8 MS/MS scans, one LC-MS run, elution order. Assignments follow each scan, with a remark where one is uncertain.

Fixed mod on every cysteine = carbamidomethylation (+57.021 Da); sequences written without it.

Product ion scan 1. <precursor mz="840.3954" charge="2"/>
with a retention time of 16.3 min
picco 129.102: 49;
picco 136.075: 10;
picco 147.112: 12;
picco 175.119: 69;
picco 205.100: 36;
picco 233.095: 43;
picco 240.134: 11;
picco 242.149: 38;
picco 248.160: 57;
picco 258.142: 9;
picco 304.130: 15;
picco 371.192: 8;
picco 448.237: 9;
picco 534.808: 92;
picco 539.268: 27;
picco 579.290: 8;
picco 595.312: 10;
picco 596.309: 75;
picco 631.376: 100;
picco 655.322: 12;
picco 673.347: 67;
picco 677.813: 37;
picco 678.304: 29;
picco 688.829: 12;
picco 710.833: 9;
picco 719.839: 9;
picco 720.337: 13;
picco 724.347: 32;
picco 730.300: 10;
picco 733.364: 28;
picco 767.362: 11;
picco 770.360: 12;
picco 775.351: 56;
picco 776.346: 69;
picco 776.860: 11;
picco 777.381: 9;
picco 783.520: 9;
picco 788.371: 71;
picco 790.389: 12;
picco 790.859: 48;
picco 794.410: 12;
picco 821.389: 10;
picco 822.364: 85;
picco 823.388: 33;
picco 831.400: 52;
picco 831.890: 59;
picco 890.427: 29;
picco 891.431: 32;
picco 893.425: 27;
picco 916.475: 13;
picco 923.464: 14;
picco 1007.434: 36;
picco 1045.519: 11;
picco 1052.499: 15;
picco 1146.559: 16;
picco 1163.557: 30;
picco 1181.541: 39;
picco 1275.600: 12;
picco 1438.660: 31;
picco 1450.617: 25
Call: unknown
A peptide near this m/z would explain some peaks: IQEKEEEFENTRK/2 at m/z 840.41, with 147.11 (y(1)), 242.15 (b(2)), 371.19 (b(3)), 794.41 (y(6)), 923.46 (y(7)), 1052.50 (y(8)), 1181.54 (y(9))

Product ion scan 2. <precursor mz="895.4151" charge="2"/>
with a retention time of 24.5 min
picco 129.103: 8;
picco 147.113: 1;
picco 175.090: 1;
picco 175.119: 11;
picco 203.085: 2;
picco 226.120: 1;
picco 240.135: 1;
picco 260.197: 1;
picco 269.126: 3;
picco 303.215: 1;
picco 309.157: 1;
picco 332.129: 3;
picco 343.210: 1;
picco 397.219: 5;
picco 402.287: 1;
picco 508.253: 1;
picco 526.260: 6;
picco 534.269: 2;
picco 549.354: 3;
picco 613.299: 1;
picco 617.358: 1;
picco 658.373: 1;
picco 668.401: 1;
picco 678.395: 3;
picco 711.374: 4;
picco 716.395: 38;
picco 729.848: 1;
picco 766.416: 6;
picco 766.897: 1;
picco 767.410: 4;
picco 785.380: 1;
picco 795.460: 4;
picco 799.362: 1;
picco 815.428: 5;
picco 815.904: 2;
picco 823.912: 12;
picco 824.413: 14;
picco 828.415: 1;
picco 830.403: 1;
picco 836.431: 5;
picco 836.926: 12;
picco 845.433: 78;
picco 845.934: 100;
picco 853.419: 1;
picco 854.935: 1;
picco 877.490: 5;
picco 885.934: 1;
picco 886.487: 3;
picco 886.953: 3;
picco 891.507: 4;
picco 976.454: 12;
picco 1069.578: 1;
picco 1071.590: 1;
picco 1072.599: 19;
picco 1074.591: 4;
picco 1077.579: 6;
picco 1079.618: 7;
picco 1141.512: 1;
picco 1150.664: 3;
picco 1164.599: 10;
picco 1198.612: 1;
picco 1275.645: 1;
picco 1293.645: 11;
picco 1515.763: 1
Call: MAEMEEAQHEKESLK, 0.90
Elemental formula: C73H120N20O28S2
Precursor error: +7.5 ppm
Share of listed intensity explained: 4%
Backbone bonds with an ion: 5 of 14
Protein match: Glycerol-3-phosphate dehydrogenase (100113822, A0A7M7QC69)
Labelled peaks: 147.11 (y(1)), 260.20 (y(2)), 1198.61 (y(10)), 729.85 (y(12)^2), 203.09 (b(2)), 332.13 (b(3)), 129.10 (y(1)-H2O), 175.09 (a(2))

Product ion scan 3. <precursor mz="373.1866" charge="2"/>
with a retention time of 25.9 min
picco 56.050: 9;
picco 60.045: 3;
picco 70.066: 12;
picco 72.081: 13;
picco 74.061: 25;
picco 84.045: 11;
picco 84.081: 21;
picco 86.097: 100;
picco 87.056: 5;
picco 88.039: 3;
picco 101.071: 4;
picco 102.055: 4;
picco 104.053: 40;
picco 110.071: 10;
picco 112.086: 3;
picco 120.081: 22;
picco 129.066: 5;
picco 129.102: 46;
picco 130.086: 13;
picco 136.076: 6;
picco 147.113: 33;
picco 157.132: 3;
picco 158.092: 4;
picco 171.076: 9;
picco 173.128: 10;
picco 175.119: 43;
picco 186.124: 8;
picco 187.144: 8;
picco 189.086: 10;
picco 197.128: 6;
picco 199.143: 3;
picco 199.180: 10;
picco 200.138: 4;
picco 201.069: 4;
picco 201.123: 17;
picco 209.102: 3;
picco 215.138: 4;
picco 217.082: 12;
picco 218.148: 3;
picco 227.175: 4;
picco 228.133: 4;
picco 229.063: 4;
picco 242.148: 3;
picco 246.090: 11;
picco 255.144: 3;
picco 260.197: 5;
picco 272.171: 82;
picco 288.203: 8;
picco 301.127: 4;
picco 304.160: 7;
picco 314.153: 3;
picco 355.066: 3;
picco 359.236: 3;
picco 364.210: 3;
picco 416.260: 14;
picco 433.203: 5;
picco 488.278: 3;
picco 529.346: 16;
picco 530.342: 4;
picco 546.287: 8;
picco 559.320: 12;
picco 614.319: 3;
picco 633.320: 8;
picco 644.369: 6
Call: no reliable match

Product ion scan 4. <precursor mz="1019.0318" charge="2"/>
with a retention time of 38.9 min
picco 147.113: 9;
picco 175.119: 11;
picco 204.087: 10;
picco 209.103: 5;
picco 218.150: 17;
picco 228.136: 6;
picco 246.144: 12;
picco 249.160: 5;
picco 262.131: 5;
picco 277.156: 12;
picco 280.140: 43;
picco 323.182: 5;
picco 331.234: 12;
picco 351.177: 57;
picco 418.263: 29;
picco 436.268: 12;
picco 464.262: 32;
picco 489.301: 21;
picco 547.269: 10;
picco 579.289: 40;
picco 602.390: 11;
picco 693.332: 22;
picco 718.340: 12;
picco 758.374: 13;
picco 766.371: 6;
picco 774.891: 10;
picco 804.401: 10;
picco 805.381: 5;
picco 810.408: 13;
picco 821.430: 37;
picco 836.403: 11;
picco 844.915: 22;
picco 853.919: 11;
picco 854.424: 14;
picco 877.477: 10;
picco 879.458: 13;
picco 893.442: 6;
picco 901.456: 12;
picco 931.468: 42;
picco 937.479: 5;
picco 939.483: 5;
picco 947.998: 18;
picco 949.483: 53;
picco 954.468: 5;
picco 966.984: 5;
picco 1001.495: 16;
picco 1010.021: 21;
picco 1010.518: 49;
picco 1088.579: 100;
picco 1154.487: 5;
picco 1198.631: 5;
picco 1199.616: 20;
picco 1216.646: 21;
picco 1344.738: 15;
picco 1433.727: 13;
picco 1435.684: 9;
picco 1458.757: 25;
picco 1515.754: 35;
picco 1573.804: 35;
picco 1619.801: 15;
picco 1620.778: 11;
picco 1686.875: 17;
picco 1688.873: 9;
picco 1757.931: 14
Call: AAHALDNKQPNGSMLASIAK, 0.99
Elemental formula: C86H145N27O28S
Precursor error: +0.9 ppm
Share of listed intensity explained: 83%
Backbone bonds with an ion: 15 of 19
Protein match: Medium-chain specific acyl-CoA dehydrogenase, mitochondrial (100114108, A0A7M7QWU1)
Labelled peaks: 147.11 (y(1)), 218.15 (y(2)), 331.23 (y(3)), 418.26 (y(4)), 489.30 (y(5)), 602.39 (y(6)), 877.48 (y(9)), 1088.58 (y(11)), 1216.65 (y(12)), 1344.74 (y(13)), 1458.76 (y(14)), 1573.80 (y(15)), 1686.88 (y(16)), 1757.93 (y(17)), 879.46 (y(17)^2), 948.00 (y(18)^2), 280.14 (b(3)), 351.18 (b(4)), 464.26 (b(5)), 579.29 (b(6)), 693.33 (b(7)), 821.43 (b(8)), 949.48 (b(9)), 1435.68 (b(14)), 718.34 (b(14)^2), 774.89 (b(15)^2), 1619.80 (b(16)), 810.41 (b(16)^2), 853.92 (b(17)^2), 1198.63 (y(12)-H2O), 1199.62 (y(12)-NH3), 939.48 (y(18)-NH3^2), 262.13 (b(3)-H2O), 804.40 (b(8)-NH3), 931.47 (b(9)-H2O), 766.37 (b(15)-NH3^2), 844.92 (b(17)-H2O^2), 901.46 (b(18)-H2O^2), 937.48 (b(19)-NH3^2), 323.18 (a(4)), 436.27 (a(5)), 1010.02 (prec-H2O^2), 1010.52 (prec-NH3^2), 209.10 (internal-AH), 854.42 (b(17)^2 13C)

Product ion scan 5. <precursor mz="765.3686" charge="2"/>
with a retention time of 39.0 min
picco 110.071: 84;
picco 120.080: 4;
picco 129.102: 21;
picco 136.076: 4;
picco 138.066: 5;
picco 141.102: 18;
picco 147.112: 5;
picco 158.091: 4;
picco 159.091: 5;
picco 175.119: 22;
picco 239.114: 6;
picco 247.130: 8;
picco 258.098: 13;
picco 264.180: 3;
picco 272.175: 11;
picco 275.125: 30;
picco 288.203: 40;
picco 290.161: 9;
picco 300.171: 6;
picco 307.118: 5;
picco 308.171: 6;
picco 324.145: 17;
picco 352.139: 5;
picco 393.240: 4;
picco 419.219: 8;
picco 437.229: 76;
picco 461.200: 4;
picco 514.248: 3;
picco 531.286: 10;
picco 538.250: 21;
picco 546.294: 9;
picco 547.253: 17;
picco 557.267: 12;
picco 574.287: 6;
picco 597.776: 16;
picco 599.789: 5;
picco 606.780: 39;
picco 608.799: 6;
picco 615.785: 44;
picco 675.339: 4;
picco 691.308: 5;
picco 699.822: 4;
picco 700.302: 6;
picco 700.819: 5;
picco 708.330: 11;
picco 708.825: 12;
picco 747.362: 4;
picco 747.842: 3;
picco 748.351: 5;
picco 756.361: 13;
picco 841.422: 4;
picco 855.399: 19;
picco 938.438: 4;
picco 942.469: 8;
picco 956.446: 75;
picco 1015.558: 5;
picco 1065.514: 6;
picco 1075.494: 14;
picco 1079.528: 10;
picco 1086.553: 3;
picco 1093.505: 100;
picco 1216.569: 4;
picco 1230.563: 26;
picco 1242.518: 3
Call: unknown

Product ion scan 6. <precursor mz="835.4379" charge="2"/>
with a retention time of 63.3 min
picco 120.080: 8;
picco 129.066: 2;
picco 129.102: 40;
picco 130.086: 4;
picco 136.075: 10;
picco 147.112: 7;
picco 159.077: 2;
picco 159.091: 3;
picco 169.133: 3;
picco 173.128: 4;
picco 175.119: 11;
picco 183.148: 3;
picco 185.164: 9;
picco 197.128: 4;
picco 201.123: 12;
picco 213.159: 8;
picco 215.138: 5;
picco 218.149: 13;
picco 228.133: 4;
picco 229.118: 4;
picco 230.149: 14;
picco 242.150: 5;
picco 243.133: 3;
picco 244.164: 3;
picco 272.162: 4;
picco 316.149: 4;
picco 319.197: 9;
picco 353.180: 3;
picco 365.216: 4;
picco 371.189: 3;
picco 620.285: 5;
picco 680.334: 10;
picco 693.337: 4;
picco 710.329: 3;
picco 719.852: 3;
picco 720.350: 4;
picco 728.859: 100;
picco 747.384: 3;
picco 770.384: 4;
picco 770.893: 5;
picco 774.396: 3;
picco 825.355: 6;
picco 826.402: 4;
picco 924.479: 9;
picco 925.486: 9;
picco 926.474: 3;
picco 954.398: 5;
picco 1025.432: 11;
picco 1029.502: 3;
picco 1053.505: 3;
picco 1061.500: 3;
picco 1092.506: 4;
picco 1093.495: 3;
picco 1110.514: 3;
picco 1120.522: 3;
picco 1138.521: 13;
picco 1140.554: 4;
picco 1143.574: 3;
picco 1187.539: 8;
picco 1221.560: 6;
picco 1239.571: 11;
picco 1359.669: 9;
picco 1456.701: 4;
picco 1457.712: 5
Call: unidentified

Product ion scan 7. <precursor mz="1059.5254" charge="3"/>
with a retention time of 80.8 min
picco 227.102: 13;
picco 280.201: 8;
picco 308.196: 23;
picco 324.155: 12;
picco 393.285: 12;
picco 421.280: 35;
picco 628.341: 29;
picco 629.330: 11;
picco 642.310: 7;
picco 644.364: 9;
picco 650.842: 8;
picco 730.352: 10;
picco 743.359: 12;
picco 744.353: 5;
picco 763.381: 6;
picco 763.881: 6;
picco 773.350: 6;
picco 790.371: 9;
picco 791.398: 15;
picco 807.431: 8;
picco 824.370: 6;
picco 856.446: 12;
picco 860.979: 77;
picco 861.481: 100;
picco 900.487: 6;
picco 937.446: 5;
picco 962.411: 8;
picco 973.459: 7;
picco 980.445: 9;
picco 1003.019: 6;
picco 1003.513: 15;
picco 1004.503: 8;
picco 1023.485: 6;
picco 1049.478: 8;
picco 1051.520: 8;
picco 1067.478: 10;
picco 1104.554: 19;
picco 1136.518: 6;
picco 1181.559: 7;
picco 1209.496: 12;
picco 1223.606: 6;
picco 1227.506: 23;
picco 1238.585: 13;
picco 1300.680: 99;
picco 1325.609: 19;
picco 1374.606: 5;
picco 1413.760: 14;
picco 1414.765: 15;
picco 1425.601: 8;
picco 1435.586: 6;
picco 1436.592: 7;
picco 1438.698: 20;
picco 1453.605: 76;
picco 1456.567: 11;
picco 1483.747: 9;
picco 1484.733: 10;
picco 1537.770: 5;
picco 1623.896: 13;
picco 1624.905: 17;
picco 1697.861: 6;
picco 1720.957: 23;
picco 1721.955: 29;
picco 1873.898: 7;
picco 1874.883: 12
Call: unknown

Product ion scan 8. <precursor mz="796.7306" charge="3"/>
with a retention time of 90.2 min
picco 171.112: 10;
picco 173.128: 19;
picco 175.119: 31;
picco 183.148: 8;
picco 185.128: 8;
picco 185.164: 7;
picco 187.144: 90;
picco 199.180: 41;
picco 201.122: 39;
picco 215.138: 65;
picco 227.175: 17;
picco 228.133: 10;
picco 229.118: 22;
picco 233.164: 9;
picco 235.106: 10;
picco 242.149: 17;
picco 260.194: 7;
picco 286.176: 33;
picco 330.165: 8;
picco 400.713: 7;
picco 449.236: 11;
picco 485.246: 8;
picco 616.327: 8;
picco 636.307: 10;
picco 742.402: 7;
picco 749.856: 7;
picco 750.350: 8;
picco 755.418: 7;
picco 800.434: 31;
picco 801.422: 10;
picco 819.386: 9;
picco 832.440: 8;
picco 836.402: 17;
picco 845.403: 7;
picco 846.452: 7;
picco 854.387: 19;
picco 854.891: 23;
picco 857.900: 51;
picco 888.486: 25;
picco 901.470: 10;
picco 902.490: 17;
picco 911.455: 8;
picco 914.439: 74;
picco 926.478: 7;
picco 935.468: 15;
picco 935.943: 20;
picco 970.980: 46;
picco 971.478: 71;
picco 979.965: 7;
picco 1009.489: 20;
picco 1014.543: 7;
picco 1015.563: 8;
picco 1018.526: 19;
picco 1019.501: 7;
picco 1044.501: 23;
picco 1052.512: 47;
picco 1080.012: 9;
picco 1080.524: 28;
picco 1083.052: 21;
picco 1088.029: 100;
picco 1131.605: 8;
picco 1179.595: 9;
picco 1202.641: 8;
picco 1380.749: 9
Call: none found

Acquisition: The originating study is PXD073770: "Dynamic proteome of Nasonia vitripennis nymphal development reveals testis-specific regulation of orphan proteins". Organism: Nasonia vitripennis. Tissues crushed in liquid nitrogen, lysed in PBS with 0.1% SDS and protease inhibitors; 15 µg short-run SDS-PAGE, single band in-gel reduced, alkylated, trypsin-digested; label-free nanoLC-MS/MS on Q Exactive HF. Protein digestion was performed with trypsin. Spectra were acquired on Q Exactive HF.